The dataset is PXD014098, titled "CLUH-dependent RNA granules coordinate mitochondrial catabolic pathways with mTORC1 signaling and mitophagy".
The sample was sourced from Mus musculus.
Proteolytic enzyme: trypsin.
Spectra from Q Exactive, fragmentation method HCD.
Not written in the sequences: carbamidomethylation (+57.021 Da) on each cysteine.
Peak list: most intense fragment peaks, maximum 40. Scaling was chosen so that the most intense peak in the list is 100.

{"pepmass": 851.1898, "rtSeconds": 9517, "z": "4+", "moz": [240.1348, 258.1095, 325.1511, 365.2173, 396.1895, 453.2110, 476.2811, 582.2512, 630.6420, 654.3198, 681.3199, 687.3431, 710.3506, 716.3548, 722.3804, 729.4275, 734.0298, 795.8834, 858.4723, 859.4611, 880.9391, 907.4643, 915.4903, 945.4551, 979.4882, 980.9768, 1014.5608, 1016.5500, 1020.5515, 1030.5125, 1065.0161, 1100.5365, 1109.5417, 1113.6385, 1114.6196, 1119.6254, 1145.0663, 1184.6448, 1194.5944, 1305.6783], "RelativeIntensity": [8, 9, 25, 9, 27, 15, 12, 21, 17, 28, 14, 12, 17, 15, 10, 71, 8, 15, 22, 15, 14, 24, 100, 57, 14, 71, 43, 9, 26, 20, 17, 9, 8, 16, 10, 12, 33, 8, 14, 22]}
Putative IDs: {"GRILTVEDHYYEGGIGEAVSAAVVGEPGVTVTR": "probable, 90%"}
Modified residues: none | Precursor error: +1.1 ppm | Explained intensity: 68% | Bond coverage: 13 of 32 | From protein: Transketolase (Tkt, P40142) | Neutral mass: 3400.730 Da | Order not fixed by the main ion series: G1-G14, I15-G16, P27-V29, T30-R33
Peak identities: 915.49 is y9; 980.98 is b18²⁺; 729.43 is y7; 945.46 is b17²⁺; 1014.56 is y10; 1145.07 is b22²⁺; 654.32 is b18³⁺; 858.47 is y8; 1030.51 is b19²⁺; 630.64 is b17³⁺; 1065.02 is b20-H2O²⁺; 1113.64 is y11; 716.35 is b20³⁺; 795.88 is b14²⁺; 880.94 is b16²⁺; 1194.59 is b23²⁺; 476.28 is y4; 687.34 is b19³⁺; 365.22 is y7²⁺; 1100.54 is b21-H2O²⁺; 258.11 is internal GEA; 1109.54 is b21²⁺